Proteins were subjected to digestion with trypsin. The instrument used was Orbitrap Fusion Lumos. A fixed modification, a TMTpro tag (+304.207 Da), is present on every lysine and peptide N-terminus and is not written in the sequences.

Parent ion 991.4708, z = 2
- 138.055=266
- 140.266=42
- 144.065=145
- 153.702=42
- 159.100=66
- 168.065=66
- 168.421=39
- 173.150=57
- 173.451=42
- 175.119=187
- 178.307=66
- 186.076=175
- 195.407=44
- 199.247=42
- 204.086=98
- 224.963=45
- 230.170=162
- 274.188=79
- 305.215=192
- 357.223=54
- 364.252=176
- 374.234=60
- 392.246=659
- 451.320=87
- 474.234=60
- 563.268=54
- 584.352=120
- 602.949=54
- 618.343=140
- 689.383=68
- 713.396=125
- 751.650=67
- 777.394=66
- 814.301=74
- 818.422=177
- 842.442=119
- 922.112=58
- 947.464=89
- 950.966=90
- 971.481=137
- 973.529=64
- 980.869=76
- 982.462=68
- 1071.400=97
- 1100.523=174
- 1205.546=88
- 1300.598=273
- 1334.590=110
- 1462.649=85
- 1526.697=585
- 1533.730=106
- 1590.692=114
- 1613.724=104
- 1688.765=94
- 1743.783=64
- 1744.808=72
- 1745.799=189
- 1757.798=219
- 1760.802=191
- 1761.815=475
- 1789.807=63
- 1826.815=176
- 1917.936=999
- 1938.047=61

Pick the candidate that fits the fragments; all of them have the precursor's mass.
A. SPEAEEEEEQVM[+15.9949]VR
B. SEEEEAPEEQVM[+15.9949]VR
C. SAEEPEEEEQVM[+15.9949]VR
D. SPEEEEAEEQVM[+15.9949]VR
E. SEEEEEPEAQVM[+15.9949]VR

A, namely SPEAEEEEEQVM[+15.9949]VR.

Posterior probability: 99%
Fragment ions: {"y1+": 175.119, "y2+": 274.188, "cleaved tag": 305.215, "y3-CH4SO+": 357.223, "a1+": 364.252, "b1+": 392.246, "int. QVM[+15.9949]V": 474.234, "y5-CH4SO+": 584.352, "b3+": 618.343, "b4+": 689.383, "y6-CH4SO+": 713.396, "y6+": 777.394, "b5+": 818.422, "y7-CH4SO+": 842.442, "b6+": 947.464, "y8-CH4SO+": 971.481, "precursor-H2O++": 982.462, "y9-CH4SO+": 1100.523, "b8+": 1205.546, "y11-CH4SO+": 1300.598, "b9+": 1334.590, "b10+": 1462.649, "y13-CH4SO+": 1526.697, "y13+": 1590.692, "b13-H2O+": 1789.807}